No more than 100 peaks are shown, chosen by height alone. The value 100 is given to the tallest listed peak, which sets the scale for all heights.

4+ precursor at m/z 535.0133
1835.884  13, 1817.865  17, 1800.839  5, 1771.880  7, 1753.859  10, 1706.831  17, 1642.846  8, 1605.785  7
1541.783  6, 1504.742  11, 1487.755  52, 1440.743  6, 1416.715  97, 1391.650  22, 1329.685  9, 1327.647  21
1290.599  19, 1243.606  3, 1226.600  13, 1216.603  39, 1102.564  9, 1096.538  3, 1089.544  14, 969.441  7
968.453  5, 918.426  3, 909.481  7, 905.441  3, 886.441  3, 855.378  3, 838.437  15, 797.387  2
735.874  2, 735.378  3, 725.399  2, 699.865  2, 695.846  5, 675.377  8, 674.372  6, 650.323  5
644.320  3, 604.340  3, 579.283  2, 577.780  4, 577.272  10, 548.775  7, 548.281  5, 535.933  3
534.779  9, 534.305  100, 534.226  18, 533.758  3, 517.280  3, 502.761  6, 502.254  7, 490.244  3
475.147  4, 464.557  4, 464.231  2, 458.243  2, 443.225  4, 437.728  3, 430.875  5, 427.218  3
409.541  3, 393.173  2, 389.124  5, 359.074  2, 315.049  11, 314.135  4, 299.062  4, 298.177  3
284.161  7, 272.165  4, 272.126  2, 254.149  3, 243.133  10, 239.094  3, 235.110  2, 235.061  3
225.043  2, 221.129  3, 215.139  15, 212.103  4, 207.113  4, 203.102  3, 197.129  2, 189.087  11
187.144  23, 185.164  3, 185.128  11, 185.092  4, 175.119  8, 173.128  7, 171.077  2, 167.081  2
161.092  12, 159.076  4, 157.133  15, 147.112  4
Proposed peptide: STIETTLTHSSPM[+15.9949]SYGRPR [0.99]
Modified residues: oxidation on M13
Theoretical neutral mass: 2136.0270 Da
Explained intensity: 29%
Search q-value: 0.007
Source protein: 12S seed storage protein CRB (CRB, P15456)
Protein positions: 436-454
Specificity: one end was not made by the enzyme
Stretches of unproven order: S1-T2, P12-M13, S14-G16, R17-P18
Fragment annotation: a2+ 161.092 | b2-H2O+ 171.077 | y1+ 175.119 | b2+ 189.087 | int. SSP 272.126 | b3-H2O+ 284.161 | y11+++ 430.875 | y8-CH4SO++ 458.243 | y12+++ 464.557 | y8++ 490.244 | y13+++ 502.254 | y10++ 577.272 | y17+++ 650.323 | y6+ 735.378 | b16++ 855.378 | y16-CH4SO++ 886.441 | y16++ 918.426 | y10-CH4SO+ 1089.544 | y11-CH4SO+ 1226.600 | y11+ 1290.599 | y12-CH4SO+ 1327.647 | y12+ 1391.650 | y13-CH4SO+ 1440.743 | y13+ 1504.742 | y14-CH4SO+ 1541.783 | y14+ 1605.785 | y15+ 1706.831 | y16-CH4SO+ 1771.880 | y16-H2O+ 1817.865 | y16+ 1835.884

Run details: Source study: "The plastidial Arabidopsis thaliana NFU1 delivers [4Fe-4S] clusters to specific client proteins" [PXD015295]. Sample from Arabidopsis thaliana. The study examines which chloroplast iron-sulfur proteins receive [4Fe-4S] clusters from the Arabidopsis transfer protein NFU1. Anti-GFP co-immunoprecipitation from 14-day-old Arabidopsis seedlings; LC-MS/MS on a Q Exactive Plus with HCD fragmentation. Conditions of this sample: material: seedlings; time: 14 days; extract: anti-GFP co-immunoprecipitate. The sample was digested using trypsin. The software merged each recognised isotope cluster into one peak at charge 1.